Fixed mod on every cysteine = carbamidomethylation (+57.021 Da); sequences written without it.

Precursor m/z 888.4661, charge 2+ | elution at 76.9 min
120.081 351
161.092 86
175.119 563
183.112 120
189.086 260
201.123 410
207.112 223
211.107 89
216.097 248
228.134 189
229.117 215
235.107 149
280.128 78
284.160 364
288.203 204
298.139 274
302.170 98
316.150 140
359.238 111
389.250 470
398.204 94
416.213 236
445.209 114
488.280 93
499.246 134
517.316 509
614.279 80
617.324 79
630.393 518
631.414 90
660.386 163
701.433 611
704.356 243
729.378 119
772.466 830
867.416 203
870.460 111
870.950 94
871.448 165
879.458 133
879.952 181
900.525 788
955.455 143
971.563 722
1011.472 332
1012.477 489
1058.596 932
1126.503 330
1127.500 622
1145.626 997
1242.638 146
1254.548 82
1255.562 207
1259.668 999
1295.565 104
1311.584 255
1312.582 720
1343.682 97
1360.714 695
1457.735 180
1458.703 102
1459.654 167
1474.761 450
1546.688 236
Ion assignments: 175.119: y1 +R, 288.203: y2 +L, 389.250: y3 +T, 630.393: y5 +LQ, 701.433: y6 +A, 772.466: y7 +A, 900.525: y8 +Q, 971.563: y9 +A, 1058.596: y10 +S, 1145.626: y11 +S, 1259.668: y12 +N, 1360.714: y13 +T, 1474.761: y14 +N, 189.086: b2 +TS, 302.170: b3 +I, 416.213: b4 +N, 1242.638: y12-NH3, 1343.682: y13-NH3, 1457.735: y14-NH3, 284.160: b3-H2O, 398.204: b4-H2O, 499.246: b5-H2O, 614.279: b6-NH3, 161.092: a2, 879.458: precursor-H2O²⁺, 879.952: precursor-NH3²⁺, 183.112: int(SI-H2O), 201.123: int(SI), 216.097: int(NT), 228.134: int(IN)
Hits: {"TSINTNSSAQAALQTLR": "99%"}
PTMs: none | Formula: C72H126N24O28 | Monoisotopic mass: 1774.9173 Da | Mass error: +0.2 ppm | Share of listed intensity explained: 62% | Bonds covered: 14 of 16 | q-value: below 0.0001 | Measured neutral mass: 1774.918 Da
Another precursor seems to contribute: EVSFGQDGSYSEEAIR, 2+, precursor 887.40. Ions: 229.117: b2, 316.150: b3, 359.238: y3, 488.280: y4, 617.324: y5, 704.356: y6, 867.416: y7, 1011.472: y9, 1126.503: y10, 1311.584: y12

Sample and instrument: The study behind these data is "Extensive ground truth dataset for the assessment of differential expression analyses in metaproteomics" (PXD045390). Proteolysis was carried out with trypsin. Fragmentation was carried out by HCD, with Orbitrap Exploris 480 as the instrument.